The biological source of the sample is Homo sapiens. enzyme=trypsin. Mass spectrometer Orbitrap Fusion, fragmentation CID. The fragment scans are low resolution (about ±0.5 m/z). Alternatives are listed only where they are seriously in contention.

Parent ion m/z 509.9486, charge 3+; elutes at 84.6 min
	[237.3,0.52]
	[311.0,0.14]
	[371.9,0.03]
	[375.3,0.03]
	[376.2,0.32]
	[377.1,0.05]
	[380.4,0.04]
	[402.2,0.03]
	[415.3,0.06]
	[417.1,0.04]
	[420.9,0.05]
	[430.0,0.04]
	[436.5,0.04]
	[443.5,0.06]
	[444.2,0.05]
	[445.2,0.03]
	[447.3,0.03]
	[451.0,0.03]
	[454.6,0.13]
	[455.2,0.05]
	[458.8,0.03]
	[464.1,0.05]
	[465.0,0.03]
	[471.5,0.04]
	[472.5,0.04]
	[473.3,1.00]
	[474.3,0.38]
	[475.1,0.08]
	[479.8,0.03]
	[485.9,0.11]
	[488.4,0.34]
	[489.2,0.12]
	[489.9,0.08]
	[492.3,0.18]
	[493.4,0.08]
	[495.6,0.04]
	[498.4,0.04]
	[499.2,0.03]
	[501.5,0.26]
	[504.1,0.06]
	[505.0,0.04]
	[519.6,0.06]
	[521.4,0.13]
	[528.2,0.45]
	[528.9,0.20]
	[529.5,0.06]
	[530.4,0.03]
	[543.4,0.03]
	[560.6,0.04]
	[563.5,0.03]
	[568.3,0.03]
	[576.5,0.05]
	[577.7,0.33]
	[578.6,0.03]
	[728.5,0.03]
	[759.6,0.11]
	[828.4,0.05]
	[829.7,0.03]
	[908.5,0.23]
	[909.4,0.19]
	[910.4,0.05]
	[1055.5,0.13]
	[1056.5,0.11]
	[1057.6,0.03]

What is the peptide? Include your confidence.
(tmt)-SLLTDC(mmts)FPK(tmt) (99%)

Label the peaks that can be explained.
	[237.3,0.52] [y2++]
	[311.0,0.14] [y3++]
	[371.9,0.03] [n/a]
	[375.3,0.03] [n/a]
	[376.2,0.32] [y1+]
	[377.1,0.05] [y1+ isotope]
	[380.4,0.04] [n/a]
	[402.2,0.03] [n/a]
	[415.3,0.06] [n/a]
	[417.1,0.04] [n/a]
	[420.9,0.05] [n/a]
	[430.0,0.04] [n/a]
	[436.5,0.04] [n/a]
	[443.5,0.06] [n/a]
	[444.2,0.05] [n/a]
	[445.2,0.03] [n/a]
	[447.3,0.03] [n/a]
	[451.0,0.03] [n/a]
	[454.6,0.13] [b6++]
	[455.2,0.05] [n/a]
	[458.8,0.03] [n/a]
	[464.1,0.05] [n/a]
	[465.0,0.03] [n/a]
	[471.5,0.04] [n/a]
	[472.5,0.04] [n/a]
	[473.3,1.00] [y2+]
	[474.3,0.38] [y2+ isotope]
	[475.1,0.08] [n/a]
	[479.8,0.03] [n/a]
	[485.9,0.11] [n/a]
	[488.4,0.34] [n/a]
	[489.2,0.12] [n/a]
	[489.9,0.08] [n/a]
	[492.3,0.18] [n/a]
	[493.4,0.08] [n/a]
	[495.6,0.04] [n/a]
	[498.4,0.04] [n/a]
	[499.2,0.03] [n/a]
	[501.5,0.26] [n/a]
	[504.1,0.06] [n/a]
	[505.0,0.04] [n/a]
	[519.6,0.06] [n/a]
	[521.4,0.13] [n/a]
	[528.2,0.45] [b7++]
	[528.9,0.20] [n/a]
	[529.5,0.06] [n/a]
	[530.4,0.03] [n/a]
	[543.4,0.03] [b3+]
	[560.6,0.04] [n/a]
	[563.5,0.03] [n/a]
	[568.3,0.03] [n/a]
	[576.5,0.05] [n/a]
	[577.7,0.33] [n/a]
	[578.6,0.03] [n/a]
	[728.5,0.03] [n/a]
	[759.6,0.11] [b5+]
	[828.4,0.05] [n/a]
	[829.7,0.03] [n/a]
	[908.5,0.23] [b6+]
	[909.4,0.19] [n/a]
	[910.4,0.05] [n/a]
	[1055.5,0.13] [b7+]
	[1056.5,0.11] [n/a]
	[1057.6,0.03] [n/a]

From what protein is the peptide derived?
Serine-protein kinase ATM (ATM, Q13315), residues 1281 to 1289.

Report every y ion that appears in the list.
y1, y2 and y3.

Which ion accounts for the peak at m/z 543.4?
m/z: 543.4 | Ion: b3+ | Description: the first 3 residues (SLL), charge 1+

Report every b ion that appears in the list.
b3, b5, b6 and b7.